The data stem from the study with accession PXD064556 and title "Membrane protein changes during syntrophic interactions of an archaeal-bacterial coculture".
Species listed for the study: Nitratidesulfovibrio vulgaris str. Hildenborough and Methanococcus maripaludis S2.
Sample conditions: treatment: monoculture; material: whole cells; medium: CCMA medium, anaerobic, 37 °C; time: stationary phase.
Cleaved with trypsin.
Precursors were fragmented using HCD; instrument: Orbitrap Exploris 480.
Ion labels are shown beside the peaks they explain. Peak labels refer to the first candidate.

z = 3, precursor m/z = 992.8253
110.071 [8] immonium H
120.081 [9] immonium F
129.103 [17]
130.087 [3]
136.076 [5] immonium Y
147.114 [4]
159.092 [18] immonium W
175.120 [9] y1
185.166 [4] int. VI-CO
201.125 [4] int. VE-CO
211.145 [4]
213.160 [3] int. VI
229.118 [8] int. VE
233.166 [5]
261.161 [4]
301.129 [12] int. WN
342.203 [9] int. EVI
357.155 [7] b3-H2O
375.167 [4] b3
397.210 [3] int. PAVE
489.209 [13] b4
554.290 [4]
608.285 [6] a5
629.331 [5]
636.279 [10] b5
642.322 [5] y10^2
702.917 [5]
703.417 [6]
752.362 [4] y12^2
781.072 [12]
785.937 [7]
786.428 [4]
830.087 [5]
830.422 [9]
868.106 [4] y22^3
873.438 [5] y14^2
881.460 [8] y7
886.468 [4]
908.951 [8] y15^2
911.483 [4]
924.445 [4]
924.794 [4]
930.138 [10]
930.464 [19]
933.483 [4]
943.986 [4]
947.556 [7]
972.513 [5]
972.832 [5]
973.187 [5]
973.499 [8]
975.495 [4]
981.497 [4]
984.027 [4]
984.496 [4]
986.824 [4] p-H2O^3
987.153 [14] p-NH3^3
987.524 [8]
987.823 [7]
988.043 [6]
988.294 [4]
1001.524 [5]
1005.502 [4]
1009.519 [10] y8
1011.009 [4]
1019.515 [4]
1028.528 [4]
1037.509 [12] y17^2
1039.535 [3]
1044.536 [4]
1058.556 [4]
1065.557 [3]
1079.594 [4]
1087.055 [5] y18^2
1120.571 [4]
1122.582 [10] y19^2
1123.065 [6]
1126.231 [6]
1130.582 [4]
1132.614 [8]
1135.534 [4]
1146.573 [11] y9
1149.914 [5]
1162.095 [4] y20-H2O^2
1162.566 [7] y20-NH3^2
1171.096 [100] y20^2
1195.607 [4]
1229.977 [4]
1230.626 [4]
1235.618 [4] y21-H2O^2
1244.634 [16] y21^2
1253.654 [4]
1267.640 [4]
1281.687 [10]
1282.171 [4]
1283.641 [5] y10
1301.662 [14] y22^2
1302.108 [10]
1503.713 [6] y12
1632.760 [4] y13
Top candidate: STWNFPAVEKAIEGYHHQYAEVIMR
Confidence: 99%
Modified residues: none | Backbone bonds with an ion: 15 of 24 | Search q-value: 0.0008 | Source protein: Coenzyme F420 hydrogenase subunit alpha (fruA, Q6LXG9) | Residues: 362-386 | Measured neutral mass: 2975.454 Da | Termini: one end was not made by the enzyme